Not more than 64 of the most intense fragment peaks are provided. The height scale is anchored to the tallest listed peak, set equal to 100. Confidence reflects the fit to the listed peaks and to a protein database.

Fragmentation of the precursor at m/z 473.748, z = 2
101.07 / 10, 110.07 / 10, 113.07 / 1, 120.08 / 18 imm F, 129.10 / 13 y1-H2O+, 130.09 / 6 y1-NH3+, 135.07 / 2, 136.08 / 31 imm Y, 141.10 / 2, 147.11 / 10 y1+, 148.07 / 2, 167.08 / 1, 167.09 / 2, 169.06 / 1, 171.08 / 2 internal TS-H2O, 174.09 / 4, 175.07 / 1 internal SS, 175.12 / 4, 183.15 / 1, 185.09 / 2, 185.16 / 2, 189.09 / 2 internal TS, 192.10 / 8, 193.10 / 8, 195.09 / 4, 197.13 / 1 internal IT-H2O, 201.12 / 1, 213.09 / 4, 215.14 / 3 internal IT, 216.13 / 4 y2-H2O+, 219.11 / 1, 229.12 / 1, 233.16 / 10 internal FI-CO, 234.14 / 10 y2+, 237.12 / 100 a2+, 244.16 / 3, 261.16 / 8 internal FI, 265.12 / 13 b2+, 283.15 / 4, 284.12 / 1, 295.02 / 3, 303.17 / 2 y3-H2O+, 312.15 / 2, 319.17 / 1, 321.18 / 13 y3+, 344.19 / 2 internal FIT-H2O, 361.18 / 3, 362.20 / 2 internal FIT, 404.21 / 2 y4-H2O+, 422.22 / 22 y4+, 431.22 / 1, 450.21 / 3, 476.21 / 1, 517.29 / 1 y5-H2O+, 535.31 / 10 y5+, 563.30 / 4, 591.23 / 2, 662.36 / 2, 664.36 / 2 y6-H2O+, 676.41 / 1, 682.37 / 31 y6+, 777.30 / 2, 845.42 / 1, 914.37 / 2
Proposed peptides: {"TYFITSSK": 0.99}
PTMs: none | Molecular formula: C44H67N9O14 | Calculated monoisotopic mass: 945.4807 Da | Explained intensity: 74% | Source protein: Eukaryotic translation initiation factor 3 subunit I (TIF34, A0AAV5QF66) | Location: 204-211 | Residues whose order the peaks leave open: T1-Y2

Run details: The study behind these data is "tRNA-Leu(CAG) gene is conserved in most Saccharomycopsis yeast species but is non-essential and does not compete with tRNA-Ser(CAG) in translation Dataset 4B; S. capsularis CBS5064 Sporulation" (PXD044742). This one is from Saccharomycopsis capsularis. Sample details: strain: CBS 5064; material: cells; treatment: sporulation conditions; medium: YM agar; time: 24 days at 25 °C. Digestion of the proteins employed trypsin. MS used: Q Exactive. Peaks come from MaxQuant's processed lists, in which most multiply charged fragments are given as 1+.